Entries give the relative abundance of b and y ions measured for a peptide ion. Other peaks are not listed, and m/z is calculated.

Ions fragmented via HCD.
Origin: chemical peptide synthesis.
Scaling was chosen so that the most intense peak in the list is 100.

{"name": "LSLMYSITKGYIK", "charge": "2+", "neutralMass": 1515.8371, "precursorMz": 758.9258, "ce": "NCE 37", "moz": [147.113, 201.123, 260.197, 314.207, 480.282, 608.377, 709.424, 822.508, 909.540, 1072.604, 1203.644], "h": [77, 90, 34, 53, 56, 58, 66, 36, 94, 100, 42], "annotation": ["y1", "b2", "y2", "b3", "y4", "y5", "y6", "y7", "y8", "y9", "y10"]}

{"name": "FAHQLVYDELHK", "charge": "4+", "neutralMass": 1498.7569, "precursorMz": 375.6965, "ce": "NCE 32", "moz": [142.589, 147.113, 199.132, 219.113, 242.619, 284.172, 321.166, 356.172, 397.256, 402.698, 484.230, 526.298, 597.314, 641.325, 641.333, 696.383, 804.389, 903.457], "h": [2, 100, 3, 2, 4, 82, 8, 36, 27, 11, 33, 28, 29, 76, 76, 11, 42, 4], "annotation": ["y2^2+", "y1", "y3^2+", "b2", "b4^2+", "y2", "y5^2+", "b3", "y3", "y6^2+", "b4", "y4", "b5", "y5", "y10^2+", "b6", "y6", "y7"]}

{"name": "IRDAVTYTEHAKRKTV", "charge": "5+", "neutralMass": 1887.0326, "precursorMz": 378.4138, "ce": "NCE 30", "moz": [110.071, 118.086, 193.113, 219.134, 270.192, 351.735, 357.209, 385.219, 411.563, 420.264, 456.257, 484.785, 503.330, 535.309, 540.290, 555.325, 616.841, 631.425, 667.365, 702.462, 839.521, 968.564], "h": [18, 6, 10, 4, 5, 4, 4, 62, 5, 50, 95, 11, 7, 100, 3, 11, 40, 14, 12, 27, 11, 4], "annotation": ["imm H", "y1", "b3^2+", "y2", "b2", "y6^2+", "y9^3+", "b3", "y10^3+", "y7^2+", "b4", "y8^2+", "y4", "y9^2+", "y14^3+", "b5", "y10^2+", "y5", "y11^2+", "y6", "y7", "y8"]}

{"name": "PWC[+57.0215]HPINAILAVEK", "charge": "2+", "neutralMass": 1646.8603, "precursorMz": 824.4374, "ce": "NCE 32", "moz": [147.113, 276.155, 284.139, 375.224, 444.170, 446.261, 453.208, 488.727, 545.269, 559.345, 581.229, 601.811, 602.856, 637.329, 672.429, 678.282, 682.871, 743.466, 775.911, 791.366, 857.509, 905.409, 970.593, 976.446, 1067.646, 1089.530, 1202.614, 1204.705, 1273.651, 1364.735, 1372.719, 1501.762], "h": [34, 41, 53, 25, 72, 31, 11, 80, 72, 27, 44, 38, 14, 25, 11, 5, 18, 4, 14, 6, 10, 4, 14, 36, 100, 46, 23, 24, 38, 14, 14, 5], "annotation": ["y1", "y2", "b2", "y3", "b3", "y4", "b7^2+", "b8^2+", "b9^2+", "y5", "b4", "b10^2+", "y11^2+", "b11^2+", "y6", "b5", "y12^2+", "y7", "y13^2+", "b6", "y8", "b7", "y9", "b8", "y10", "b9", "b10", "y11", "b11", "y12", "b12", "b13"]}

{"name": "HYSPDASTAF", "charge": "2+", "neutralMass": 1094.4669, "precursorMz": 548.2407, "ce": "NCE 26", "moz": [166.086, 237.123, 300.624, 301.130, 336.143, 338.171, 379.659, 388.162, 425.203, 430.183, 465.701, 600.241, 671.278, 758.310, 859.358, 930.395], "h": [100, 68, 3, 8, 34, 9, 7, 11, 3, 6, 4, 36, 49, 33, 73, 84], "annotation": ["y1", "y2", "b5^2+", "b2", "b6^2+", "y3", "b7^2+", "b3", "y4", "b8^2+", "b9^2+", "b5", "b6", "b7", "b8", "b9"]}

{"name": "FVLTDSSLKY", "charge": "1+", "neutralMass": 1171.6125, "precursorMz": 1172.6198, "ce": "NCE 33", "moz": [247.144, 310.176, 360.228, 423.260, 461.276, 510.292, 576.303, 597.324, 663.335, 712.351, 750.367, 813.399, 863.451, 926.483, 991.546, 1025.551], "h": [100, 68, 56, 20, 30, 29, 51, 61, 20, 27, 27, 37, 19, 41, 9, 8], "annotation": ["b2", "y2", "b3", "y3", "b4", "y4", "b5", "y5", "b6", "y6", "b7", "y7", "b8", "y8", "b9", "y9"]}

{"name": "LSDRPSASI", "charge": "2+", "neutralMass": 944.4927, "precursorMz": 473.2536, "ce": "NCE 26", "moz": [132.102, 201.123, 219.134, 290.171, 316.150, 328.672, 364.190, 377.203, 407.706, 416.712, 472.251, 474.256, 569.304, 630.357, 656.336, 727.373, 745.384, 814.405, 832.416], "h": [48, 23, 60, 2, 1, 1, 9, 1, 37, 1, 14, 9, 1, 5, 10, 84, 45, 100, 73], "annotation": ["y1", "b2", "y2", "y3", "b3", "b6^2+", "b7^2+", "y4", "b8^2+", "y8^2+", "b4", "y5", "b5", "y6", "b6", "b7", "y7", "b8", "y8"]}

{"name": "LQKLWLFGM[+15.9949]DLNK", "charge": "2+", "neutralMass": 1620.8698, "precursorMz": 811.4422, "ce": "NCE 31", "moz": [147.113, 242.150, 261.156, 370.245, 374.240, 483.329, 489.267, 636.302, 669.408, 690.871, 693.324, 754.900, 782.492, 840.392, 929.561, 953.476, 986.582, 1139.555, 1248.645, 1252.639, 1361.729, 1380.734], "h": [15, 92, 28, 37, 20, 100, 11, 8, 29, 57, 59, 3, 26, 78, 11, 67, 3, 98, 6, 53, 3, 29], "annotation": ["y1", "b2", "y2", "b3", "y3", "b4", "y4", "y5", "b5", "y11^2+", "y6", "y12^2+", "b6", "y7", "b7", "y8", "b8", "y9", "b10", "y10", "b11", "y11"]}

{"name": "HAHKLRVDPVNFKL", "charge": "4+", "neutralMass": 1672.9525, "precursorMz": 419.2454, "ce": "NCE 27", "moz": [132.102, 173.585, 209.103, 237.632, 260.197, 261.158, 294.174, 319.851, 346.162, 352.202, 359.218, 372.225, 385.224, 407.265, 423.239, 474.257, 479.272, 521.308, 527.799, 544.317, 577.333, 634.355, 717.429, 957.538], "h": [12, 2, 16, 6, 17, 2, 1, 100, 2, 40, 1, 1, 4, 7, 4, 1, 37, 38, 54, 1, 10, 13, 8, 1], "annotation": ["y1", "b3^2+", "b2", "b4^2+", "y2", "y4^2+", "b5^2+", "b8^3+", "b3", "b9^3+", "y6^2+", "b6^2+", "b10^3+", "y3", "b11^3+", "b4", "b8^2+", "y4", "b9^2+", "y9^2+", "b10^2+", "b11^2+", "y6", "b8"]}

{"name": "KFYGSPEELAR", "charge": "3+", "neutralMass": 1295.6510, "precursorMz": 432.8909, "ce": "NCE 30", "moz": [175.119, 180.124, 246.156, 276.171, 292.147, 340.674, 357.693, 359.240, 401.209, 405.195, 439.234, 488.283, 496.255, 583.287, 617.325, 680.340, 714.378, 809.383, 858.432, 938.425], "h": [25, 2, 29, 3, 1, 1, 60, 50, 1, 1, 6, 100, 11, 68, 47, 1, 12, 10, 2, 4], "annotation": ["y1", "y3^2+", "y2", "b2", "b5^2+", "b6^2+", "y6^2+", "y3", "y7^2+", "b7^2+", "b3", "y4", "b4", "b5", "y5", "b6", "y6", "b7", "y8", "b8"]}

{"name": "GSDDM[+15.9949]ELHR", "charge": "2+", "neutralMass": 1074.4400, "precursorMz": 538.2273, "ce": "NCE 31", "moz": [145.061, 175.119, 260.088, 312.178, 351.174, 375.115, 408.687, 425.262, 466.201, 509.717, 522.150, 554.305, 651.193, 701.340, 764.277, 816.367, 901.336, 931.394], "h": [20, 100, 8, 80, 16, 12, 32, 49, 45, 32, 4, 57, 3, 24, 3, 23, 9, 23], "annotation": ["b2", "y1", "b3", "y2", "y5^2+", "b4", "y6^2+", "y3", "y7^2+", "y8^2+", "b5", "y4", "b6", "y5", "b7", "y6", "b8", "y7"]}

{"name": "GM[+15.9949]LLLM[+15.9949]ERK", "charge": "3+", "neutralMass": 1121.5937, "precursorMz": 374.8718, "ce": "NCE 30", "moz": [147.113, 152.111, 205.064, 290.150, 303.214, 318.148, 346.692, 403.234, 431.232, 432.257, 459.776, 579.292, 692.376, 805.460], "h": [22, 32, 59, 20, 29, 10, 82, 79, 2, 41, 50, 71, 100, 23], "annotation": ["y1", "y2^2+", "b2", "y4^2+", "y2", "b3", "y5^2+", "y6^2+", "b4", "y3", "y7^2+", "y4", "y5", "y6"]}